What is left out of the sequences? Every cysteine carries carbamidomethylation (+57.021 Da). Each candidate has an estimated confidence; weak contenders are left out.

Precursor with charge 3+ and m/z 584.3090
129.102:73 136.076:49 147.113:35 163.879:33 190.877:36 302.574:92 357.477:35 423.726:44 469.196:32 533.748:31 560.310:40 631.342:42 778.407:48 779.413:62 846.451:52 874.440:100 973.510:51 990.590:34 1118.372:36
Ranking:
1. LDGRVDAFVFAGGIGEK (90%)
Molecular formula: C79H123N21O24 | Mass error: +0.1 ppm | Explained intensity: 48% | Backbone bonds with an ion: 5 of 16 | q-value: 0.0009 | Source protein: Probable acetate kinase (ASPBRDRAFT_51827, A0A1L9UX41) | Position in protein: 332-348 | Residues whose order the peaks leave open: L1-F8, G12-E16
Assignments: {"y1-H2O": 129.10, "y1": 147.11, "y6": 560.31, "y7": 631.34, "y8": 778.41, "a8": 846.45, "b8": 874.44, "b9": 973.51}

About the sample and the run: Source species: Aspergillus brasiliensis CBS 101740. Proteins briefly migrated in SDS-PAGE, excised as a single band, cysteines alkylated, trypsin digested; label-free LC-MS/MS on a Q Exactive HF. Recorded for this sample: strain: CBS 101740; material: conidia; treatment: pulsed light; dose: 1.24 J/cm2. The protease used was trypsin. Spectra from Q Exactive HF.